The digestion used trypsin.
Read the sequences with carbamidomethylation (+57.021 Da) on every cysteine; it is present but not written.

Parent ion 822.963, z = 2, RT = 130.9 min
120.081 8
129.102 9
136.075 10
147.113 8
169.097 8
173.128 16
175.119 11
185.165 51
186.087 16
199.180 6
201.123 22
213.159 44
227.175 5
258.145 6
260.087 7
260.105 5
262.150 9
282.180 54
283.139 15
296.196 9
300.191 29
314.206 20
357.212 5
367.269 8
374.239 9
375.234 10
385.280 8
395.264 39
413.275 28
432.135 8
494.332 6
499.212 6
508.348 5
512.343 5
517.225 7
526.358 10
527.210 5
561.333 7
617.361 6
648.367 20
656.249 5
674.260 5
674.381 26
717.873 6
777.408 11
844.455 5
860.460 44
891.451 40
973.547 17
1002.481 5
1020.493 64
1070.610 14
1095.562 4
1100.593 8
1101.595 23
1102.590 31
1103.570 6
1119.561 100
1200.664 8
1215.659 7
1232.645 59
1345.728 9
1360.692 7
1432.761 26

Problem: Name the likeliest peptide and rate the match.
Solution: VISIIVENESSVLSR - very strong

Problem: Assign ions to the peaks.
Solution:
int. IS-CO: 173.13
y1: 175.12
a2: 185.17
int. II-CO: 199.18
int. IS: 201.12
b2: 213.16
int. II: 227.18
y2: 262.15
b3-H2O: 282.18
int. ISI-H2O: 296.20
b3: 300.19
int. ISI: 314.21
y3: 375.23
a4: 385.28
b4-H2O: 395.26
b4: 413.28
b5-H2O: 508.35
b5: 526.36
y5: 561.33
y6: 648.37
y7: 777.41
y8: 891.45
y9-H2O: 1002.48
y9: 1020.49
y10: 1119.56
y11: 1232.65
y12: 1345.73
y13: 1432.76

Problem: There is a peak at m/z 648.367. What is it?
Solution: The peak at m/z 648.367 is y6: the last 6 residues (SSVLSR), charge 1+.